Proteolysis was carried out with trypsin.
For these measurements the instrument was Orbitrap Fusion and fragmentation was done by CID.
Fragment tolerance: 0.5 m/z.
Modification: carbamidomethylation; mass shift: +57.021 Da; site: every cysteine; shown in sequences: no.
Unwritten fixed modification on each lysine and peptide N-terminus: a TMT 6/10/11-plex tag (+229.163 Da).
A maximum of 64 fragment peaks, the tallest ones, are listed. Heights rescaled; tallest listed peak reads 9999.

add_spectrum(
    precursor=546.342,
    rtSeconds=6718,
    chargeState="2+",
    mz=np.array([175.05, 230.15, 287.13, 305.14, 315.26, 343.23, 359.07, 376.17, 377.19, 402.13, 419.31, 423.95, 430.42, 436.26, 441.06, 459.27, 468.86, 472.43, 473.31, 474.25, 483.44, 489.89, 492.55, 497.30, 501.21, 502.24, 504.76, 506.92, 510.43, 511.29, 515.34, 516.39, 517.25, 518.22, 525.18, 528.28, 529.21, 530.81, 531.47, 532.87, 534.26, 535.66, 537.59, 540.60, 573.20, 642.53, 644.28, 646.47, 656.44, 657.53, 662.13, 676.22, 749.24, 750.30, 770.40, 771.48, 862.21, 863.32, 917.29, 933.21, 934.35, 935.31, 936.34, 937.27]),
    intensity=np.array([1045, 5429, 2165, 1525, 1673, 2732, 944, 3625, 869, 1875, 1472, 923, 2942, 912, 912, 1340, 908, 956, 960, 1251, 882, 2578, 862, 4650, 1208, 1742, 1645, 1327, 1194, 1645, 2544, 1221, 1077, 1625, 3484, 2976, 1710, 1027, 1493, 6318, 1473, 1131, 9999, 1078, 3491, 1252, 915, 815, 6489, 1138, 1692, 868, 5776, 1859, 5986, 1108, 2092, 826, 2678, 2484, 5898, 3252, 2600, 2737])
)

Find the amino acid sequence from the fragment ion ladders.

Precursor at m/z 546.342 and 2+, hence neutral mass 1090.669 Da.

Take water plus a proton (19.018) as the start and read the y series from the C-terminus:
y1 175.05: +156.03 = R
y3 436.26: +261.21 = a gap that fits C(+57.02) + T, or F + N, or M(+15.99) + N (order open)
y 749.24: +312.98 = a gap (residues unknown)
Step from the last y ion to MH+: 342.44 = L/I with the terminal +229.16

b ions read from the N-terminal end; the starting point is a proton (1.007):
b1 343.23: +342.22 = L/I with the terminal +229.16
b2 430.42: +87.19 = S
b4 656.44: +226.02 = a gap that fits E + P, or L/I + L/I (order open)
b5 770.40: +113.96 = N
From the last b ion to the whole peptide (MH+ - H2O): 303.27 = a gap that fits F + R, or M(+15.99) + R (order open)

Between the cleavages of b 770.40 and y 175.05, by the precursor mass: 147.23 = F

That gives LS(226.02 Da)NFR; these steps do not settle the rest. I and L are not distinguished.

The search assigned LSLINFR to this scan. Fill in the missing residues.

The gap of 226.02 is LI, calculated 226.168.
Total: 1090.670 Da calculated, 1090.669 Da from the precursor.

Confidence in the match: 0.90
Peak assignments:
mz,ion
175.05,y1
436.26,y3
749.24,y6
343.23,b1
430.42,b2
656.44,b4
770.40,b5
305.14,y2-NH3
525.18,b3-H2O
315.26,a1
402.13,a2
515.34,a3
537.59,precursor-H2O++
657.53,b4 isotope
750.30,y6 isotope
771.48,b5 isotope